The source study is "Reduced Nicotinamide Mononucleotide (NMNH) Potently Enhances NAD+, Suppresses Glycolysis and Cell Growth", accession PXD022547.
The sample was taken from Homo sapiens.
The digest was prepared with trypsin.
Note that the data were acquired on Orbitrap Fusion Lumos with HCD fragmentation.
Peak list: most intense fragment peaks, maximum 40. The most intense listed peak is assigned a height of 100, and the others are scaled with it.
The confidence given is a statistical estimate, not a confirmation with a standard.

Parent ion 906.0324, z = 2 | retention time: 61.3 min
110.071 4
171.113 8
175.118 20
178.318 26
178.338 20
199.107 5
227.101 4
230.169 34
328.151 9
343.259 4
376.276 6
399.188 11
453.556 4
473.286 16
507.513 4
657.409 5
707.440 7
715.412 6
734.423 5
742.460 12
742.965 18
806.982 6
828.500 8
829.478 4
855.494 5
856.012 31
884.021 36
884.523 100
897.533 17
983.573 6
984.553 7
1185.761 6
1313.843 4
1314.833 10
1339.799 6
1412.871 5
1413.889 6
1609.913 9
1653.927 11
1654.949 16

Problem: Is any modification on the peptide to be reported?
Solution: Yes, it carries a TMT 6/10/11-plex tag on K7.

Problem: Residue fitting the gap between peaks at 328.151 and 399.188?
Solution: Taking the difference yields 71.037, in agreement with alanine (A), residue mass 71.037.

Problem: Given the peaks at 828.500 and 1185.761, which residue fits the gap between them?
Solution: For a gap of 357.261, the match is lysine (K) with a TMT 6/10/11-plex tag, with residue mass 357.258.

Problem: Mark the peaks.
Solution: 175.118 -> y1 +R, 473.286 -> y4 +QGL, 715.412 -> y6 +LE, 828.500 -> y7 +L, 1185.761 -> y8 +K(tmt), 657.409 -> y9^2 +Q, 1412.871 -> y10 +V, 742.460 -> y11^2 +A, 806.982 -> y12^2 +E, 855.494 -> y13^2 +P, 199.107 -> b2 +TP, 328.151 -> b3 +E, 399.188 -> b4 +A, 983.573 -> b7 +VQK(tmt), 171.113 -> a2, 897.533 -> precursor-17^2, 230.169 -> tag ion, 742.965 -> y11^2+i

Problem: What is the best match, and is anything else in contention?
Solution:
1. TPEAVQK(tmt)LLEQGLR, probability 0.99

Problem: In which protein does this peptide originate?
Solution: Fatty acid synthase (FASN, P49327), residues 430 to 443.

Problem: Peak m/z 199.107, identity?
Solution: m/z: 199.107 | Ion: b2 | Description: the first 2 residues (TP), charge 1+

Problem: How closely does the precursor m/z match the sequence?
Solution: With a calculated m/z of 906.0330, the error comes to -0.7 ppm.